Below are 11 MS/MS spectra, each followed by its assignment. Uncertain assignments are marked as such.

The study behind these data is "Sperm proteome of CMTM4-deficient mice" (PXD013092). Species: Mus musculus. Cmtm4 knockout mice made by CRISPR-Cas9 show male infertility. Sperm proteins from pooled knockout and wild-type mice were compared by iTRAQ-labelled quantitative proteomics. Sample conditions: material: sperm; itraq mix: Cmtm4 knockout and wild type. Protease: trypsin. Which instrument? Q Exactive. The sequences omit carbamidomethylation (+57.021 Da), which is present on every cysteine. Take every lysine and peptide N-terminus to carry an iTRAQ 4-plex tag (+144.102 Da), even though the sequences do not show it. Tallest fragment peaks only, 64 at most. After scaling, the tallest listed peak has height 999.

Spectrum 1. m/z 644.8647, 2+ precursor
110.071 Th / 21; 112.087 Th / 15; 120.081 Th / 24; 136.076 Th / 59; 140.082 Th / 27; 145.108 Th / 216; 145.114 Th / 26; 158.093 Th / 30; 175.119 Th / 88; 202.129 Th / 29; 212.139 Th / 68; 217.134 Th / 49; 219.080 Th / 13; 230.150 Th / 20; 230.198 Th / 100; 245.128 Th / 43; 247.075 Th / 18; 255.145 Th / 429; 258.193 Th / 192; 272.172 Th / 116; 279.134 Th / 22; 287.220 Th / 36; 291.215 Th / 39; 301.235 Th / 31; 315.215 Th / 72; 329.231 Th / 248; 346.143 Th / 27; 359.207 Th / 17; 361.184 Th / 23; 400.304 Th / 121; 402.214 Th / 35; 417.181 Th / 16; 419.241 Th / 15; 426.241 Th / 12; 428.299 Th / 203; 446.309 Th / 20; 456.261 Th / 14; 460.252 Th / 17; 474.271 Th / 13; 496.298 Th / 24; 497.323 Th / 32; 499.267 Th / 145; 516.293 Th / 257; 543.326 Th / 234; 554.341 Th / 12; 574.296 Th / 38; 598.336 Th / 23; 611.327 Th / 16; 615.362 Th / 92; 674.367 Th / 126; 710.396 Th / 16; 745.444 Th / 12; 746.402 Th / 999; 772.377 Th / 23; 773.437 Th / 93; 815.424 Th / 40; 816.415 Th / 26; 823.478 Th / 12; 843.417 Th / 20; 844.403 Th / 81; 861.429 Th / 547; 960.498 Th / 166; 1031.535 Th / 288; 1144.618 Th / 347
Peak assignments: none
First choice: unidentified

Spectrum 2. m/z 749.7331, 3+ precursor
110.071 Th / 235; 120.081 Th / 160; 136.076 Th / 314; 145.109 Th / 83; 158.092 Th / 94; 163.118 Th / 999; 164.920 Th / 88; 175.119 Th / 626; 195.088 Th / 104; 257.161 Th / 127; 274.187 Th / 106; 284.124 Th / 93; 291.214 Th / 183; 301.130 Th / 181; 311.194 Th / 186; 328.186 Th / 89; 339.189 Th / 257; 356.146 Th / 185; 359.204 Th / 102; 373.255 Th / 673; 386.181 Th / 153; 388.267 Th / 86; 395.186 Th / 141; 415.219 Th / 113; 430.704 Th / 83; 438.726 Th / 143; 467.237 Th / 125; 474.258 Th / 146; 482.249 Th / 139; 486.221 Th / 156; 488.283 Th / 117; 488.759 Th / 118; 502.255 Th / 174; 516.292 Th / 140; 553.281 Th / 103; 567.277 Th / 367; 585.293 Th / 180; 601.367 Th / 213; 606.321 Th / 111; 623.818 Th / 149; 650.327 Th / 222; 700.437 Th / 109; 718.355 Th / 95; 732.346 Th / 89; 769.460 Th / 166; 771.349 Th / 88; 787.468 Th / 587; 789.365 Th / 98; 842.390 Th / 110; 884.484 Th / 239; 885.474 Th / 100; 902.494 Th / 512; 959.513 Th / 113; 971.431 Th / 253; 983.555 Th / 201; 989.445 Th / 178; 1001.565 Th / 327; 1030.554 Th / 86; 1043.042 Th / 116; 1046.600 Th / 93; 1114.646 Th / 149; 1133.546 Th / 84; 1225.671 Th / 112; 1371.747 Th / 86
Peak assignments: none
First choice: none found

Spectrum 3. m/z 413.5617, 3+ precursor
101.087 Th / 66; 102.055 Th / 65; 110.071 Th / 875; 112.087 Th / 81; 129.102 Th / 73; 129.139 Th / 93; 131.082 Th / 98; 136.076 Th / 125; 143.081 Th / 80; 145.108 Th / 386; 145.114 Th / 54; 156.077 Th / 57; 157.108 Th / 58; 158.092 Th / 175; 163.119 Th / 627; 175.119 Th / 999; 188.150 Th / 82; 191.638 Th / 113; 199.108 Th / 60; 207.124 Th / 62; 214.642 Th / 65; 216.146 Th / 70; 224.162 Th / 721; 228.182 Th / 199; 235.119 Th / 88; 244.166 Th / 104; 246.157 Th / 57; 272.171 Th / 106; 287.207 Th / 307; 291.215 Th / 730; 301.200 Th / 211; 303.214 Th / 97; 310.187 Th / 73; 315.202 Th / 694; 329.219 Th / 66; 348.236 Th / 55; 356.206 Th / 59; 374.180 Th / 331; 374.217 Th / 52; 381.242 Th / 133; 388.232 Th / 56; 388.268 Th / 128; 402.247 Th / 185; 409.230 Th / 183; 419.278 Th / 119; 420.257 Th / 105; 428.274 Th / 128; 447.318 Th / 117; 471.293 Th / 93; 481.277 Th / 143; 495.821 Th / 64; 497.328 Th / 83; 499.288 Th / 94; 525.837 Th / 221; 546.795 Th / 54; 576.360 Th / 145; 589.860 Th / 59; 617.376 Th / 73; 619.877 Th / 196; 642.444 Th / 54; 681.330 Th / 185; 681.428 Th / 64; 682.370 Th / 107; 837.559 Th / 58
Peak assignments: none
First choice: not identified

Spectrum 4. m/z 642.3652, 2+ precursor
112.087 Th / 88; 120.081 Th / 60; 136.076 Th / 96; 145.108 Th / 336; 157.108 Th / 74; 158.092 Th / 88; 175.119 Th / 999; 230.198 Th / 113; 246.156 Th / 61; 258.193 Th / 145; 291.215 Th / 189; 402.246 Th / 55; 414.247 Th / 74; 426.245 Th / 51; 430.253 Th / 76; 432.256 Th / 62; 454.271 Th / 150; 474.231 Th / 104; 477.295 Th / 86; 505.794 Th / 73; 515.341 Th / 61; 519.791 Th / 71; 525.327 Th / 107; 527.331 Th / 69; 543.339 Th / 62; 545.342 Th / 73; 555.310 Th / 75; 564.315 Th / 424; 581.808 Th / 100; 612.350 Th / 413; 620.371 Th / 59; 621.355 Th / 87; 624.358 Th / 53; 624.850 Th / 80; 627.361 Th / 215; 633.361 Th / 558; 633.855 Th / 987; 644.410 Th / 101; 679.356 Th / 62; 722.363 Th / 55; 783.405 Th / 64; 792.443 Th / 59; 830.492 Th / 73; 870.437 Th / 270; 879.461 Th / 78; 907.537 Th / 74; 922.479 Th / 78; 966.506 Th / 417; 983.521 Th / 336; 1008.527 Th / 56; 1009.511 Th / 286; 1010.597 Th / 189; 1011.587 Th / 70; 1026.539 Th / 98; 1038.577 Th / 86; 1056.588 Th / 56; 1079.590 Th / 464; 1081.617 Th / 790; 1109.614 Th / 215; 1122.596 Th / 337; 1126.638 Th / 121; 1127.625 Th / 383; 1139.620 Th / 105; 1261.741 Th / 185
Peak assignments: y1 = 175.119; prec-NH3 2+ = 633.855; a10 = 1081.617; prec-H2O 2+ = 633.361; intact tag = 145.108; y10-NH3 = 1009.511; b10 = 1109.614; b1 = 258.193; a1 = 230.198; y10 = 1026.539; immonium R-NH3 = 112.087; y1-NH3 = 158.092; b9 = 1038.577; y9-NH3 = 922.479; b10 2+ = 555.310; y4 = 414.247; y1-H2O = 157.108; b4 = 545.342; b9 2+ = 519.791; b4-H2O = 527.331; y2 = 246.156; y10-H2O = 1008.527; y7-NH3 = 722.363
First choice: LSLSTHSPAAR [low, 45%]; something else [low, 55%]

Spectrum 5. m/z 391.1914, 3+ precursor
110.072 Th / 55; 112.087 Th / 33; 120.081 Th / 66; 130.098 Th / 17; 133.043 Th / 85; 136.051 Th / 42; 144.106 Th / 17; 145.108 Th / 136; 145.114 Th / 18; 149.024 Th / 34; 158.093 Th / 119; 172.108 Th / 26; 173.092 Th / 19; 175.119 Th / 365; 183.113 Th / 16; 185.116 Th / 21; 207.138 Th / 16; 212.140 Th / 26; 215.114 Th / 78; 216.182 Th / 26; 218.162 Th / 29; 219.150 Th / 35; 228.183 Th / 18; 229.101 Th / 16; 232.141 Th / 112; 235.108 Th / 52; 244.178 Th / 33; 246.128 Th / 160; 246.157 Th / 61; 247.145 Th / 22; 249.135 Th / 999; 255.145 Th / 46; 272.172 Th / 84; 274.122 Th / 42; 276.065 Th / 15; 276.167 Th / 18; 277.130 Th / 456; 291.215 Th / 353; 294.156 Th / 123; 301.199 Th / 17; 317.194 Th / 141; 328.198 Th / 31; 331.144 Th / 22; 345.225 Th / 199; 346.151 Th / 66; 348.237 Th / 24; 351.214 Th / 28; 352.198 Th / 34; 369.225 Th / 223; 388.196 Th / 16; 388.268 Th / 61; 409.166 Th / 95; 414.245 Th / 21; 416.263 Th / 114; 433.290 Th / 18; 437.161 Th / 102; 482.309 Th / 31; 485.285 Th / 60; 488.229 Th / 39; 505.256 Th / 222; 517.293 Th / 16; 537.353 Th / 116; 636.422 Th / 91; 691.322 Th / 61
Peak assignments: none
First choice: unidentified

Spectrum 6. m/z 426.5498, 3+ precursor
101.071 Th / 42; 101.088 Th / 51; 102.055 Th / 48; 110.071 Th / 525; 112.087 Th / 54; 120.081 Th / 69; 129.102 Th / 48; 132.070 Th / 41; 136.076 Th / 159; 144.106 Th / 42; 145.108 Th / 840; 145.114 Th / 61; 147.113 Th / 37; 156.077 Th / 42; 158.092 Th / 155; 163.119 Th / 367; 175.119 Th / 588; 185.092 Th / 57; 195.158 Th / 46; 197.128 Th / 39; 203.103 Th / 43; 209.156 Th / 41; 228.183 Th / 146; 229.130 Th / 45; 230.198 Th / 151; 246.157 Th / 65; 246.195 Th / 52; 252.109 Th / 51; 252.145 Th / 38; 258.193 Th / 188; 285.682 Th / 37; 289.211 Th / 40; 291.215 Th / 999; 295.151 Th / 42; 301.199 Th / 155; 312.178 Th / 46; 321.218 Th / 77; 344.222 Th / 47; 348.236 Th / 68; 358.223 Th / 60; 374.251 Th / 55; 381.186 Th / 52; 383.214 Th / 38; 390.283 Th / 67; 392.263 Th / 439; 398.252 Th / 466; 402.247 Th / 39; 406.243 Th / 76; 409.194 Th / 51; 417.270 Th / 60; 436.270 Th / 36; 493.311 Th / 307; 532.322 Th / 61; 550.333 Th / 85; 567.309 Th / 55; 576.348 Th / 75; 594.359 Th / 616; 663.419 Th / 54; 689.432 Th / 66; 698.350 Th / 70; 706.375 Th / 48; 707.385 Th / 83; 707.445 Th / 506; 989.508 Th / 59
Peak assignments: none
First choice: unknown

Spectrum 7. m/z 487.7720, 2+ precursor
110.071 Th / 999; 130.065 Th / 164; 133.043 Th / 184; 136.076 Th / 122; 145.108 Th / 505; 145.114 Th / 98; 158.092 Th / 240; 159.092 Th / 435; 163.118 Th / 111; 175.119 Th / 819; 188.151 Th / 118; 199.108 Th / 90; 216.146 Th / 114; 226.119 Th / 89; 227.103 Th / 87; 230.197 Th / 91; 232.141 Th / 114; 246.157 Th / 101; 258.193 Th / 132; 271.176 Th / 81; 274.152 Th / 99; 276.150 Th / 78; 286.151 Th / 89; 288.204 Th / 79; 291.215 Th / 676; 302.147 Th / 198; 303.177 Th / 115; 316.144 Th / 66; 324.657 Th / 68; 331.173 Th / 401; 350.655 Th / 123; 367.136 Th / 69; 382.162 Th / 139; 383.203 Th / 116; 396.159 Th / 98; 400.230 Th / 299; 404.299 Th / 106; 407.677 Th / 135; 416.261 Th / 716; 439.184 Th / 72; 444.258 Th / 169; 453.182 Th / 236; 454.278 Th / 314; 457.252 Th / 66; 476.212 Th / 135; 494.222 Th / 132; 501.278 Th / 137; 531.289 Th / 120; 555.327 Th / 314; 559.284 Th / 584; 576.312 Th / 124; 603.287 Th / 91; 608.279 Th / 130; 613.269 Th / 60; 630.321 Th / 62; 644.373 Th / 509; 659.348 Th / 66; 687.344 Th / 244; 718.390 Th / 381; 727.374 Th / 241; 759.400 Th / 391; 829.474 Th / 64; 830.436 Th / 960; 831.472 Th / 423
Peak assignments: y1 = 175.119; y3 = 416.261; b4 = 559.284; y5 = 644.373; intact tag = 145.108; b2 = 331.173; y6 = 759.400; b5 = 687.344; y1-NH3 = 158.092; b3 = 444.258; y4 = 531.289; a1 = 188.151; a2 = 303.177; b1 = 216.146; y2-NH3 = 271.176; y2 = 288.204; a5 = 659.348
First choice: ADLDQLR [fairly high, 90%]
Mass error: -2.0 ppm
Matched intensity: 37%
Cleavages seen: 6 of 6
Protein match: Inositol 1,4,5-trisphosphate-gated calcium channel ITPR2 (Itpr2, Q9Z329)
Residues: 1114-1120
Residues whose order the peaks leave open: none

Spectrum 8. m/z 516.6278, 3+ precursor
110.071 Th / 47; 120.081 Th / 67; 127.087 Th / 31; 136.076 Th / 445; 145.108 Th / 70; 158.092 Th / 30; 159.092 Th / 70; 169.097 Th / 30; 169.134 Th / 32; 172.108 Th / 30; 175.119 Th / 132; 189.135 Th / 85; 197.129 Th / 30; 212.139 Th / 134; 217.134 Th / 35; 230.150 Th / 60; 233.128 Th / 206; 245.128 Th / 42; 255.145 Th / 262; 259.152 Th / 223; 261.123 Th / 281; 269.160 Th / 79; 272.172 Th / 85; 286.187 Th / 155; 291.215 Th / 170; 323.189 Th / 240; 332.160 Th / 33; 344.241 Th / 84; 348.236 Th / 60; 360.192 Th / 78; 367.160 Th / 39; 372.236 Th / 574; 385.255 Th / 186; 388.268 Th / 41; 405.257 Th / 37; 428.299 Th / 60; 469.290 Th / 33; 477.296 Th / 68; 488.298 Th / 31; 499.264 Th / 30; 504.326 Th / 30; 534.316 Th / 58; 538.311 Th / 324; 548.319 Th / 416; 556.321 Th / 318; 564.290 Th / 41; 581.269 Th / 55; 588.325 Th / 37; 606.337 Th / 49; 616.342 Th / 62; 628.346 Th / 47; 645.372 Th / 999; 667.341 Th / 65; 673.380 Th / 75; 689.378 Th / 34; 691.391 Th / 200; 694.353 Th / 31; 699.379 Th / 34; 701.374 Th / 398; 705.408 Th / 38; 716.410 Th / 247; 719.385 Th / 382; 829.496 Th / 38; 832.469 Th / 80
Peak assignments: none
First choice: none found

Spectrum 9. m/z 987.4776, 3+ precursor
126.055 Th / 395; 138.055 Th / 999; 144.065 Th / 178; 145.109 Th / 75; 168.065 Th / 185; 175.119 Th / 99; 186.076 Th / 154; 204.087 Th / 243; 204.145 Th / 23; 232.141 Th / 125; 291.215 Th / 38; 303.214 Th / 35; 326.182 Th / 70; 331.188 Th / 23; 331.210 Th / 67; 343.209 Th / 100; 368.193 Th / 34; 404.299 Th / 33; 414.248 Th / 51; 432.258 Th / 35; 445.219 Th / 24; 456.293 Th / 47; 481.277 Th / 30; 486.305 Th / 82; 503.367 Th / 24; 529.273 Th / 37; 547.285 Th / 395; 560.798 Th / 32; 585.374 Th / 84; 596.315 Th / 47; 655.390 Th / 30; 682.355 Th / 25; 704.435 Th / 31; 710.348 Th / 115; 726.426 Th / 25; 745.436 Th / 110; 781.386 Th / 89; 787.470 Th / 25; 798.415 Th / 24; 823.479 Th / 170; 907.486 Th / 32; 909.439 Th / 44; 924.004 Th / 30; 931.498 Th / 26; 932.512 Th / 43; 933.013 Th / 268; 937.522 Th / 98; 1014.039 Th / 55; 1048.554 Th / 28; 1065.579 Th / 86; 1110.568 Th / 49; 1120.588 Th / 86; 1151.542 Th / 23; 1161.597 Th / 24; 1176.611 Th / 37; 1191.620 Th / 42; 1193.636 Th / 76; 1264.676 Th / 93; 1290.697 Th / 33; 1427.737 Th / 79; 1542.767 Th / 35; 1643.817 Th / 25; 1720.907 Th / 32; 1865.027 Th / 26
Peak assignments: none
First choice: none found

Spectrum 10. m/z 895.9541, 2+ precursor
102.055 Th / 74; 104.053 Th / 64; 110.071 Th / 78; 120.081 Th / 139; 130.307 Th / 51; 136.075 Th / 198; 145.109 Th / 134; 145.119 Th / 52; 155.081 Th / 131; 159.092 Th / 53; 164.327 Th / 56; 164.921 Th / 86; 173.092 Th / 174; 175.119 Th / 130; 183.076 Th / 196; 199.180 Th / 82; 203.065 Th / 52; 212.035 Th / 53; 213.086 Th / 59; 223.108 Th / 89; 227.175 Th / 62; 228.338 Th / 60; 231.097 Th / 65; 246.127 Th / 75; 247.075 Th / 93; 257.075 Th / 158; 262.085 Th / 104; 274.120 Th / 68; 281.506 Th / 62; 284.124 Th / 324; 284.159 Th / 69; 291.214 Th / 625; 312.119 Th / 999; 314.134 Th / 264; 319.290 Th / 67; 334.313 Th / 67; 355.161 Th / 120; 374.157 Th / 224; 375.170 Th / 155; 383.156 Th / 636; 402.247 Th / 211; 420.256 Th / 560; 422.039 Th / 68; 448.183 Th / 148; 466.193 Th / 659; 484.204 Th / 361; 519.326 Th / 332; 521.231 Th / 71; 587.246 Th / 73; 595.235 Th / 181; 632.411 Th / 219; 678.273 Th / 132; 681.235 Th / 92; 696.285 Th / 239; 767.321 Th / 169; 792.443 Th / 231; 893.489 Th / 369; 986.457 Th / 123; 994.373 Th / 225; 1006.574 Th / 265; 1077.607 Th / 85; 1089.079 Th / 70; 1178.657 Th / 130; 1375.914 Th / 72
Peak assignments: none
First choice: unknown

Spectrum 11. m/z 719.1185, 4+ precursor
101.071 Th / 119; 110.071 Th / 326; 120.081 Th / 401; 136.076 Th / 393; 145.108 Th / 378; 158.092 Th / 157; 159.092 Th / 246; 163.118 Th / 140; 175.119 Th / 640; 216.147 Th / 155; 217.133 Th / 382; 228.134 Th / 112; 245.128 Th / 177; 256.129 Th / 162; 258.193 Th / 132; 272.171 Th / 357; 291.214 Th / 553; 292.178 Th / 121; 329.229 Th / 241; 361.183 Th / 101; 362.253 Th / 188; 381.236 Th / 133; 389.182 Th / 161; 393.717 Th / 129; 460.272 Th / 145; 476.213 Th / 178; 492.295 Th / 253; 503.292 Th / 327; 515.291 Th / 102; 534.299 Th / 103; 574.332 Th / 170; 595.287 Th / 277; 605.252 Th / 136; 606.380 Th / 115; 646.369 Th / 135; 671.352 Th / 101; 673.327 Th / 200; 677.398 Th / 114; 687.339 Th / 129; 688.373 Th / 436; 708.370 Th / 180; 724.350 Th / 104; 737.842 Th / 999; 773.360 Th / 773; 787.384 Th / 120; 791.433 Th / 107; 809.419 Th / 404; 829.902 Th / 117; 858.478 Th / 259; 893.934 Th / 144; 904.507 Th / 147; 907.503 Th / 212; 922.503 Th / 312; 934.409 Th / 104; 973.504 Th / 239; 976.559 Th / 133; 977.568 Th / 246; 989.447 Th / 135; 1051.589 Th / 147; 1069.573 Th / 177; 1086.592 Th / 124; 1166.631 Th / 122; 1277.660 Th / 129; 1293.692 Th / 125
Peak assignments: none
First choice: unidentified